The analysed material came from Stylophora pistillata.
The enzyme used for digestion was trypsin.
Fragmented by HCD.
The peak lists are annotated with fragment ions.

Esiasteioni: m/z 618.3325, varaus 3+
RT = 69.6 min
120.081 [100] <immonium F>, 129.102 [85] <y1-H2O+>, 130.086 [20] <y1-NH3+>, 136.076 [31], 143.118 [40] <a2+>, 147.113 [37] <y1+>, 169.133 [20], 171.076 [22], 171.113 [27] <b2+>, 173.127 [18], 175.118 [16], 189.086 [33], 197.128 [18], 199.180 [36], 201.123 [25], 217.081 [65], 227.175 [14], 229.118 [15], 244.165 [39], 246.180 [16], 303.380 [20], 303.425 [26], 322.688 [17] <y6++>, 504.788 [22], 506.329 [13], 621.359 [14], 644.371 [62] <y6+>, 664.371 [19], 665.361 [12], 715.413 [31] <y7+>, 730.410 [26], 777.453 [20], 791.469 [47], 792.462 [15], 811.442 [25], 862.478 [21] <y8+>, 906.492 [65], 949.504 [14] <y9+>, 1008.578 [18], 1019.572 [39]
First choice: GLKLEFDTSFAPNTGKK
Match confidence: fairly high, 90%
Modifications: none; Molecular formula: C84H133N21O26; Theoretical neutral mass: 1851.9731 Da; Error: +1.4 ppm; Share of listed intensity explained: 38%; Backbone bonds with an ion: 6 of 16; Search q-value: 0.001; Measured neutral mass: 1851.976 Da; Order taken from the database: G1-L2, K3-T8, P12-K16